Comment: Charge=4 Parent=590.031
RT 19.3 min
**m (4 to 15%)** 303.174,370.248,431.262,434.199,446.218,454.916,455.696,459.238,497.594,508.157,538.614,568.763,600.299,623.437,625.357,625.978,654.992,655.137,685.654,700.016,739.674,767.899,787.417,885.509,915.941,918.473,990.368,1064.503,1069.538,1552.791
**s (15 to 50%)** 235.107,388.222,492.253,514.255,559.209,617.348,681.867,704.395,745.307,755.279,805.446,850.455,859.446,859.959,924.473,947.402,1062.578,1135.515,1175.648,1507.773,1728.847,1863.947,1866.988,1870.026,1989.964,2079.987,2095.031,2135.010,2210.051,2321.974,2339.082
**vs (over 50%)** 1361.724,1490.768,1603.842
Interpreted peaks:
mz,ion
235.107,a2+
303.174,y2+
431.262,y3+
446.218,internal KETS
459.238,y8-NH3++
497.594,y13+++
685.654,b18+++
704.395,y6+
805.446,y7+
850.455,y15-H2O++
859.446,y15++
924.473,y16-NH3++
1062.578,y9+
1175.648,y10+
1361.724,y12+
1490.768,y13+
1603.842,y14+
2095.031,y18+
Potential peptides:
  DFDDFNLEDALKETSSVKQR (confidence 99%)
Calculated monoisotopic mass: 2356.1183 Da; Backbone bonds with an ion: 11 of 19; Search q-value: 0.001; From protein: CD99 antigen-like protein 2 (Cd99l4, A0ABK0LJB7); Order taken from the database: D1-F2, D3-F5, D9-A10, K12-E13, S15-V17, Q19-R20

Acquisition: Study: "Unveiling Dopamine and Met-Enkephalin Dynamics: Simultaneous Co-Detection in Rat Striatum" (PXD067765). Origin (species): Rattus norvegicus. Fast-scan cyclic voltammetry at carbon microelectrodes was used to co-detect dopamine and met-enkephalin release in rat striatal slices under electrical stimulation of varying parameters. Peptides released from slices were captured on C18 microbeads and analysed by mass spectrometry to validate the enkephalin signals. The sample: material: striatal slice releasate; extract: C18 microbead capture. Note that the peptides were measured with no protease digestion. Analysis was carried out on timsTOF Pro 2.